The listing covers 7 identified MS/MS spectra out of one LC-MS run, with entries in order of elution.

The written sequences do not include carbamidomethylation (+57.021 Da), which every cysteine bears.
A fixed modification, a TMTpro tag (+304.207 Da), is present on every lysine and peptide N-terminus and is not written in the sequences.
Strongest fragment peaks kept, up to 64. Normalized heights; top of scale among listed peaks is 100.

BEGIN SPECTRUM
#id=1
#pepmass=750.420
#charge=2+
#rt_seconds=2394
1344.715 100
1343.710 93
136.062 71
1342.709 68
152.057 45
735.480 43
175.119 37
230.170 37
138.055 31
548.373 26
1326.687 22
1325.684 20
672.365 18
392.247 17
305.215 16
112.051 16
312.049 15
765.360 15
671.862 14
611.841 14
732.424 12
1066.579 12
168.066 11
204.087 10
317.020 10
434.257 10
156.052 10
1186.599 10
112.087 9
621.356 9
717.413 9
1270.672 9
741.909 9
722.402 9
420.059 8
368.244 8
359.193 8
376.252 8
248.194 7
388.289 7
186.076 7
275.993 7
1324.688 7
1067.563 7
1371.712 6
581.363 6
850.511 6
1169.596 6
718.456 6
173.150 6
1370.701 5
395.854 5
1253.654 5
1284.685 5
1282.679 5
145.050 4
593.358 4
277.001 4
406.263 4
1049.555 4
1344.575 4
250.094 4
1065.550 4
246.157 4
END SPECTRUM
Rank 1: ESEDQKR (0.90)
PTMs: only the fixed ones; Explained intensity: 17%
Labelled peaks:
112.087	imm R-NH3
175.119	y1
305.215	tag ion
406.263	a1
434.257	b1
718.456	y3-NH3
735.480	y3
741.909	precursor-NH3²⁺
765.360	b4
850.511	y4
1049.555	y6-NH3
1066.579	y6

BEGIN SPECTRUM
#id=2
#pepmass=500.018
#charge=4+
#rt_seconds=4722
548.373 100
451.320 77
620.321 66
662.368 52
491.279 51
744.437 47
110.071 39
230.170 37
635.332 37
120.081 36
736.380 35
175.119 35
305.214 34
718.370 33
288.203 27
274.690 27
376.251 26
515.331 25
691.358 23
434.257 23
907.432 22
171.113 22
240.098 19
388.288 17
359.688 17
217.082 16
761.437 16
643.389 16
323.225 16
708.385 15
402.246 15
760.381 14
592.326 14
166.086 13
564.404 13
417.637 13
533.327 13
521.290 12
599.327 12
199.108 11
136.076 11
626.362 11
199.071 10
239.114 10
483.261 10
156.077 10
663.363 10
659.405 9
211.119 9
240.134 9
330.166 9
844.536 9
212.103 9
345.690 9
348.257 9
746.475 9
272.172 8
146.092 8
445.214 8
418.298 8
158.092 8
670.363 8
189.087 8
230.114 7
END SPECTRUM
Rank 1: ADEASELACPTPK (0.99)
PTMs: only the fixed ones; Explained intensity: 36%
Labelled peaks:
274.690	y2²⁺
305.214	tag ion
330.166	internal SEL
348.257	a1
376.251	b1
451.320	y1
491.279	b2
548.373	y2
592.326	a3
620.321	b3
663.363	a4
691.358	b4
746.475	y4
760.381	b5-H2O
907.432	b6

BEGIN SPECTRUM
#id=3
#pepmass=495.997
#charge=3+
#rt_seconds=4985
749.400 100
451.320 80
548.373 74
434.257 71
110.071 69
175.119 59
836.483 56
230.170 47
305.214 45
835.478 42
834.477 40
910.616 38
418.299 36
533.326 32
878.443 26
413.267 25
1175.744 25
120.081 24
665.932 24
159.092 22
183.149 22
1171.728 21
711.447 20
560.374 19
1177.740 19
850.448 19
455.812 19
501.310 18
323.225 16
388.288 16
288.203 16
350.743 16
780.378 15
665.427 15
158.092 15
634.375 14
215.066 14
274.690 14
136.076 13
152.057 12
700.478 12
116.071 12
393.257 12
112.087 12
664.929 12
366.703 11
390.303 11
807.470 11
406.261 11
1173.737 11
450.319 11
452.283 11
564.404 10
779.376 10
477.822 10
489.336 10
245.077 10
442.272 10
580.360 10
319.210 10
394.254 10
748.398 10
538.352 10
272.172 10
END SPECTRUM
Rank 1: RGPLPIPK (0.90)
PTMs: only the fixed ones; Explained intensity: 19%
Labelled peaks:
112.087	imm R-NH3
274.690	y2²⁺
305.214	tag ion
413.267	b5²⁺
451.320	y1
501.310	b2-NH3
548.373	y2
711.447	b4-NH3

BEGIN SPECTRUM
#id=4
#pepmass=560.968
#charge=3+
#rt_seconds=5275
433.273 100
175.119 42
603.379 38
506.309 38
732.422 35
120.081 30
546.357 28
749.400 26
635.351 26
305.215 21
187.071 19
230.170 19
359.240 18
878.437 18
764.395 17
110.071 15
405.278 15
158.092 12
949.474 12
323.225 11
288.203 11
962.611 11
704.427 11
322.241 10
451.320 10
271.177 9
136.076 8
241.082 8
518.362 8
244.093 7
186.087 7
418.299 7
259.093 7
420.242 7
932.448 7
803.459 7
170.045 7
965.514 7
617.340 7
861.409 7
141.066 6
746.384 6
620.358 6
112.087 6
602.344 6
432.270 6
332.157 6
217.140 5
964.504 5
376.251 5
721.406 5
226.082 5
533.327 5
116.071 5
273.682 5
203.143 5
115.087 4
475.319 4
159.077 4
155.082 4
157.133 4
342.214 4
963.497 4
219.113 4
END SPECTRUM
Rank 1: QLGEANEEFALR (0.99)
PTMs: only the fixed ones; Explained intensity: 72%
Labelled peaks:
112.087	imm R-NH3
120.081	imm F
158.092	y1-NH3
159.077	internal GE-CO
175.119	y1
186.087	internal AN
187.071	internal GE
219.113	internal FA
226.082	internal NE-H2O
241.082	internal EE-H2O
244.093	internal NE
259.093	internal EE
271.177	y2-NH3
288.203	y2
305.215	tag ion
342.214	y3-NH3
359.240	y3
405.278	a1
433.273	b1
506.309	y4
518.362	a2
546.357	b2
603.379	b3
617.340	y5-H2O
635.351	y5
704.427	a4
732.422	b4
746.384	y6-H2O
764.395	y6
803.459	b5
861.409	y7-NH3
878.437	y7
932.448	y8-NH3
949.474	y8

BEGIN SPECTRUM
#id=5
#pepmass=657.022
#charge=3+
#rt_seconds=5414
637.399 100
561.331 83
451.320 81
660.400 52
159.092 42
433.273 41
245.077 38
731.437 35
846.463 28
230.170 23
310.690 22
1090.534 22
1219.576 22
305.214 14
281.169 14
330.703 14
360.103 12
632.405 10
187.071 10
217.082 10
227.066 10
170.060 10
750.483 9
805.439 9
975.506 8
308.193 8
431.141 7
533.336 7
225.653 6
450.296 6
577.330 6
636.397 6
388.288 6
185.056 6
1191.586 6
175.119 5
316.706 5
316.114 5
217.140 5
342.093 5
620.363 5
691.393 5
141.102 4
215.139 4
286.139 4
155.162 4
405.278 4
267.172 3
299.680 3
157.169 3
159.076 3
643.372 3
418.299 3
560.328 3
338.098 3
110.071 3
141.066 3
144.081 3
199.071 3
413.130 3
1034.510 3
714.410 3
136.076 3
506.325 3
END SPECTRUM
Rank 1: QQVADEDEIWK (0.99)
PTMs: only the fixed ones; Explained intensity: 78%
Labelled peaks:
159.076	internal AD-CO
159.092	imm W
187.071	internal AD
217.082	internal DE-CO
227.066	internal DE-H2O
245.077	internal DE
286.139	internal VAD
305.214	tag ion
310.690	y2-NH3²⁺
316.114	internal ADE
342.093	internal DED-H2O
360.103	internal DED
405.278	a1
431.141	internal ADED
433.273	b1
451.320	y1
533.336	a2
561.331	b2
632.405	a3
637.399	y2
643.372	b3-NH3
660.400	b3
714.410	b4-NH3
731.437	b4
750.483	y3
846.463	b5
975.506	b6
1090.534	b7
1191.586	a8
1219.576	b8

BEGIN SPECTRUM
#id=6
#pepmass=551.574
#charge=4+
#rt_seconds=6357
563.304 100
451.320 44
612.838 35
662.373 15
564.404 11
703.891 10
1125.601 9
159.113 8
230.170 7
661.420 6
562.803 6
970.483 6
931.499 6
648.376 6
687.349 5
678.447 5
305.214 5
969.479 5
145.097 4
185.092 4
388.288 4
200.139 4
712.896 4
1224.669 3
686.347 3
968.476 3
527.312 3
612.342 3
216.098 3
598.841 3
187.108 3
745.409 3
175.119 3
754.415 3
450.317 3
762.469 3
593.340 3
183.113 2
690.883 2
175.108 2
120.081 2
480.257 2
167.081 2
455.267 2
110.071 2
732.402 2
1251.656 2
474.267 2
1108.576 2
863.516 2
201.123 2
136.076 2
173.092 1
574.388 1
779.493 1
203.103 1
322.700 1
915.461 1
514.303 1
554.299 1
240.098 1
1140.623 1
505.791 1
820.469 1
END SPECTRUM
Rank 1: FRGPFTDVVTTNLK (0.99)
PTMs: only the fixed ones; Explained intensity: 72%
Labelled peaks:
120.081	imm F
175.108	internal TT-CO
183.113	internal VT-H2O
185.092	internal TT-H2O
201.123	internal VT
203.103	internal TT
216.098	internal TN
305.214	tag ion
451.320	y1
455.267	b5²⁺
505.791	b6²⁺
554.299	b7-H2O²⁺
563.304	b7²⁺
564.404	y2
612.838	b8²⁺
648.376	b3-NH3
661.420	y3-NH3
662.373	b9²⁺
678.447	y3
703.891	b10-H2O²⁺
712.896	b10²⁺
754.415	b11-H2O²⁺
779.493	y4
863.516	y5-NH3
1108.576	b7-NH3
1125.601	b7
1224.669	b8

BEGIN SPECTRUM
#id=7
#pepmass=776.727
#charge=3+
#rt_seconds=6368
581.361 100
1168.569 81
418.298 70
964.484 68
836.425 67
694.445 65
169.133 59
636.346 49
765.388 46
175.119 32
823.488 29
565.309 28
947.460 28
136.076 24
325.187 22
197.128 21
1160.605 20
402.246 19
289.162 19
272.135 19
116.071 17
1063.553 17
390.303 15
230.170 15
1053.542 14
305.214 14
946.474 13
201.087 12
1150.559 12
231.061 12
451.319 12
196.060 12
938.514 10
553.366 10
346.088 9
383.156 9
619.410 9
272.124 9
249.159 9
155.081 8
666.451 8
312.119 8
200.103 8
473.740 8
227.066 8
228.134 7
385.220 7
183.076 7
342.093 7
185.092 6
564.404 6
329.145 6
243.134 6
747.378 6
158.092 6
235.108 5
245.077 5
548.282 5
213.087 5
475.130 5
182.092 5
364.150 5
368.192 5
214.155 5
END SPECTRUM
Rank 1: LYLEDDDPVQAEAYINR (0.99)
PTMs: only the fixed ones; Explained intensity: 90%
Labelled peaks:
136.076	imm Y
158.092	y1-NH3
169.133	internal PV-CO
175.119	y1
183.076	internal AE-H2O
185.092	internal DP-CO
197.128	internal PV
200.103	internal QA
201.087	internal AE
213.087	internal DP
227.066	internal ED-H2O
228.134	internal VQ
231.061	internal DD
235.108	internal AY
243.134	internal LE
245.077	internal ED
272.124	internal AEA
272.135	y2-NH3
289.162	y2
305.214	tag ion
325.187	internal PVQ
329.145	internal QAE
346.088	internal DDD
364.150	internal EAY
385.220	y3-NH3
390.303	a1
402.246	y3
418.298	b1
473.740	y8-H2O²⁺
475.130	internal EDDD
548.282	y4-NH3
553.366	a2
565.309	y4
581.361	b2
636.346	y5
666.451	a3
694.445	b3
747.378	y6-H2O
765.388	y6
823.488	b4
836.425	y7
938.514	b5
946.474	y8-H2O
947.460	y8-NH3
964.484	y8
1053.542	b6
1063.553	y9
1150.559	b7-H2O
1160.605	y10
1168.569	b7

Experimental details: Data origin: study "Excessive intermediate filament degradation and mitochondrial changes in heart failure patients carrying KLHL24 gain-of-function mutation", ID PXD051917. Organism of origin: Homo sapiens. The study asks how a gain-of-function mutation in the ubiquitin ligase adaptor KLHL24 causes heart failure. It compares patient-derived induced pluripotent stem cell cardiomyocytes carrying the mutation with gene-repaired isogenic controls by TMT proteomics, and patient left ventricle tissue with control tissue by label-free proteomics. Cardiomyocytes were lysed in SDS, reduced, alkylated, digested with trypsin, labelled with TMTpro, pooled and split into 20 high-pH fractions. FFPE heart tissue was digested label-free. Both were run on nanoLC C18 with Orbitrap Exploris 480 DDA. Enzyme: trypsin. Instrument: Orbitrap Exploris 480, HCD.